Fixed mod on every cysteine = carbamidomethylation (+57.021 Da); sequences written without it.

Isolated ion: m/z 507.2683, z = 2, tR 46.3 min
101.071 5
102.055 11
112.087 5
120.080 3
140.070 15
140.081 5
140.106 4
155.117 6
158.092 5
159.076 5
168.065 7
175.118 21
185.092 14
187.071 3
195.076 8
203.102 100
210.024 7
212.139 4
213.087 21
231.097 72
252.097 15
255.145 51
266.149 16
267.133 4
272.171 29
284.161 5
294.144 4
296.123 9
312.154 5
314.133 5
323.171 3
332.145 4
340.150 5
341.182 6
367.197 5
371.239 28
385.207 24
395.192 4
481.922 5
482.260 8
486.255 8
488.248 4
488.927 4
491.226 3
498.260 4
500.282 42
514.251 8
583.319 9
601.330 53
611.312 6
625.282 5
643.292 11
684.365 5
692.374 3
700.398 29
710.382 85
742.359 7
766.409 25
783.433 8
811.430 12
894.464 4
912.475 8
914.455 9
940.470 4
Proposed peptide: TTPVDPIDR (0.98)
Share of listed intensity explained: 26%; Protein match: Protein broad-minded (TBC1D32, Q96NH3); Protein's organism: Homo sapiens; Order taken from the database: P3-D5, P6-D8
Peak annotations:
m/z 203.102: b2
m/z 500.282: y4
m/z 175.118: y1
m/z 185.092: b2-H2O
m/z 811.430: y7
m/z 486.255: a5
m/z 514.251: b5
m/z 912.475: y8
m/z 112.087: R-NH3 immonium
m/z 158.092: y1-NH3
m/z 312.154: int(PVD)
m/z 894.464: y8-H2O
m/z 498.260: precursor-H2O^2+

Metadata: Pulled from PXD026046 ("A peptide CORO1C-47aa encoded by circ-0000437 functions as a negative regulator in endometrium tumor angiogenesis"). organism=Homo sapiens. Experimental condition: strain: HEC-1-B; material: cells; treatment: anti-HA immunoprecipitation. For digestion, trypsin was used. Acquisition: HCD on LTQ Orbitrap Elite.